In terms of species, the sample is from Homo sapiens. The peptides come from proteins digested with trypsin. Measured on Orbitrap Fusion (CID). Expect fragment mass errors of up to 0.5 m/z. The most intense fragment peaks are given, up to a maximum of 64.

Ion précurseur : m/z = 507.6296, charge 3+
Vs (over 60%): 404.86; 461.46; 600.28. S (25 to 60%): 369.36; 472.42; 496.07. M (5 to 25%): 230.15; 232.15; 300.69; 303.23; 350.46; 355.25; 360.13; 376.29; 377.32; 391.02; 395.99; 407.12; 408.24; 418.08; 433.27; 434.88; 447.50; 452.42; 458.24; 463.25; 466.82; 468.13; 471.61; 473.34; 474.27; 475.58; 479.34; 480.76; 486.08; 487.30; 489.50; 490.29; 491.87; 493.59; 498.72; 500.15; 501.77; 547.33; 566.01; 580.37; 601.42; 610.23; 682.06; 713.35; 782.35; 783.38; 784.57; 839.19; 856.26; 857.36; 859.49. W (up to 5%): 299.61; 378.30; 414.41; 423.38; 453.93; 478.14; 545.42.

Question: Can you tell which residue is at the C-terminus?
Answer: Arginine, i.e. R.

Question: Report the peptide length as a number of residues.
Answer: Its length is 12 residues.

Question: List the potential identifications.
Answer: (+229.16)-LLGSHALPAEQR - secure, 98%

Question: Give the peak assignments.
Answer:
- 303.23: y2
- 369.36: b5 2+
- 404.86: b6 2+
- 461.46: y8 2+ or b7 2+
- 501.77: precursor-H2O 3+
- 545.42: b9 2+
- 600.28: y5 or b4
- 610.23: b10 2+
- 713.35: y6
- 784.57: y7